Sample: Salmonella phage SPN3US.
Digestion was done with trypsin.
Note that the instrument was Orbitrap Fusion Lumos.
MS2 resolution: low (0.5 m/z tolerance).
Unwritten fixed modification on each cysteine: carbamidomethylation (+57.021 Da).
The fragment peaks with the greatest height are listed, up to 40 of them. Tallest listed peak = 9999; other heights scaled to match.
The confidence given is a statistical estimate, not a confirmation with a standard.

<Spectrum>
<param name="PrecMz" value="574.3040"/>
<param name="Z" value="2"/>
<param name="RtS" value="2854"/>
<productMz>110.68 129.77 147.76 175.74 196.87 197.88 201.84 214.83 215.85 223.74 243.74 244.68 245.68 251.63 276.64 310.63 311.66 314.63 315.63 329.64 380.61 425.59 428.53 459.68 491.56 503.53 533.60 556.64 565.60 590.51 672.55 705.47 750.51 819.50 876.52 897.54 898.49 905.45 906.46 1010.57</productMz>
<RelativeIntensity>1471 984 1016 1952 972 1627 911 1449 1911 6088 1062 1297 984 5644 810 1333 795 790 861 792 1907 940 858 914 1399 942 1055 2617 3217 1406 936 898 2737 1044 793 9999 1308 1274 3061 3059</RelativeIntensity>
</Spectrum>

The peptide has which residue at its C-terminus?
Arginine, i.e. R.

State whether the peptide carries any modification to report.
Nope.

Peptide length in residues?
Length: 10 residues.

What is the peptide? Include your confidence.
HLFGATQFAR, 99%

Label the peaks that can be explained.
897.54	y8+
565.60	precursor-H2O++
1010.57	y9+
750.51	y7+
898.49	y8+ 13C
314.63	b6++

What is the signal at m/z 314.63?
For m/z 314.63, the assignment is b6++: the first 6 residues (HLFGAT), charge 2+.

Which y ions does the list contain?
y7, y8 and y9.

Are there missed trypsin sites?
Count: 0.